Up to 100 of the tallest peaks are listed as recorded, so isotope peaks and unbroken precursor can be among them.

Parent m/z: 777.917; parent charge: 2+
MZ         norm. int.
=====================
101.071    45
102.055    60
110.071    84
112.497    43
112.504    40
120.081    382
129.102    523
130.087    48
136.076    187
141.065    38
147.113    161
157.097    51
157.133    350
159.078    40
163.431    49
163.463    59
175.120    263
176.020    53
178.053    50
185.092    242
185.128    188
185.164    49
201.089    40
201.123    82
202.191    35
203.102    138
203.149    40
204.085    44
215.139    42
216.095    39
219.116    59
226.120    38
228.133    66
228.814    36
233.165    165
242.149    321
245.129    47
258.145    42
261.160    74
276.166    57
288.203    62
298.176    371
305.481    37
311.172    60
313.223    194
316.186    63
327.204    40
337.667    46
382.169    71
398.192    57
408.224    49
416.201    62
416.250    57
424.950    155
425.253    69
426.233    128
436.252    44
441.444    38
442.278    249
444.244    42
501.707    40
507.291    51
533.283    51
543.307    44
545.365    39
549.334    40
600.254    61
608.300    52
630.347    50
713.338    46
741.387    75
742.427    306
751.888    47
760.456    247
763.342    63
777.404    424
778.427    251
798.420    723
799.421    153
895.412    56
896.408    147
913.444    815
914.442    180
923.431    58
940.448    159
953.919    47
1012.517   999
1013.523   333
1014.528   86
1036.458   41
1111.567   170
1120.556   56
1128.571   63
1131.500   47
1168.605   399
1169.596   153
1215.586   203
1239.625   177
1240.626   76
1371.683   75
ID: TTLAGVVN[Deamidated]GANNPGIR (99%)
Molecular formula: C65H111N21O23; Calculated mass: 1553.8162 Da; Matched intensity: 57%; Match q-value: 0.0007; Neutral mass: 1553.819 Da; Residues whose order the peaks leave open: A10-N12, P13-G14
Peaks accounted for:
129.102  internal-GV-CO
157.097  internal-GV
157.133  internal-LA-CO
175.120  y1
185.092  b2-H2O
185.128  internal-LA
203.102  b2
215.139  internal-TL
228.133  internal-AGV
242.149  internal-LAG
288.203  y2
298.176  b3-H2O
316.186  b3
327.204  internal-AGVV
416.250  a5
425.253  y4-NH3
426.233  b5-H2O
442.278  y4
444.244  b5
543.307  b6
741.387  y7
798.420  y8
799.421  y8 M+1
896.408  y9-NH3
913.444  y9
914.442  y9 M+1
1012.517  y10
1013.523  y10 M+1
1014.528  y10 M+2
1111.567  y11
1168.605  y12
1239.625  y13
1240.626  y13 M+1

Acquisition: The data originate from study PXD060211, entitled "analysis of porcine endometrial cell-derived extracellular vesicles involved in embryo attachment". Material from Sus scrofa domesticus was analysed. Sample conditions: strain: primary endometrial cells; material: extracellular vesicles from cell culture medium; medium: DMEM without fetal bovine serum. Protease: trypsin. Mass spectrometer used: Q Exactive.